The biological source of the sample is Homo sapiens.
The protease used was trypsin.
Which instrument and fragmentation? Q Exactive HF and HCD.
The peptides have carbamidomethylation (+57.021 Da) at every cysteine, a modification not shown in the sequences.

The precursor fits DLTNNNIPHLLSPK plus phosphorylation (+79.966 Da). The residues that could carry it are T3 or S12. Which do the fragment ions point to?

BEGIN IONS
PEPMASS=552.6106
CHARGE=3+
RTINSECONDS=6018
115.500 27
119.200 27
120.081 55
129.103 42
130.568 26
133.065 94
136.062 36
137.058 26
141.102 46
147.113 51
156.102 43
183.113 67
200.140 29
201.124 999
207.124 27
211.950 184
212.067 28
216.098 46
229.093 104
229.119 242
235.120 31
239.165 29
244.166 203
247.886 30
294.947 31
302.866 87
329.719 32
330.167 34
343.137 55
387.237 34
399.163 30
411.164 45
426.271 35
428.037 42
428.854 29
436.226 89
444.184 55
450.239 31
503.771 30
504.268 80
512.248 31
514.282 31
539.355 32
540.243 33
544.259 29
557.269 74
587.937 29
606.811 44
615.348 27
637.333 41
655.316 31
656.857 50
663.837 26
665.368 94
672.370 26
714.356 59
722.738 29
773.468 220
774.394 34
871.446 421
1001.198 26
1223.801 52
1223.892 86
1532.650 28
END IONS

The evidence from y3 at 411.164, y7++ at 436.226 and y7 at 871.446 fits S12 and not T3. Modification site S12, peptide DLTNNNIPHLLS(ph)PK.

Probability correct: 0.99
Identified fragments: 201.124 is a2, 871.446 is y7, 229.119 is b2, 773.468 is y7-H3PO4, 244.166 is y2, 229.093 is int. NN, 665.368 is y12-H3PO4++, 436.226 is y7++, 714.356 is y12++, 343.137 is int. NNN, 444.184 is int. TNNN, 147.113 is y1, 216.098 is int. TN, 411.164 is y3, 606.811 is y10++, 129.103 is y1-H2O, 637.333 is y5, 426.271 is y4-H3PO4, 774.394 is y6, 330.167 is b3, 387.237 is y7-H3PO4++, 540.243 is b5-H2O, 539.355 is y5-H3PO4, 655.316 is y11-NH3++, 235.120 is int. PH, 207.124 is int. PH-CO, 663.837 is y11++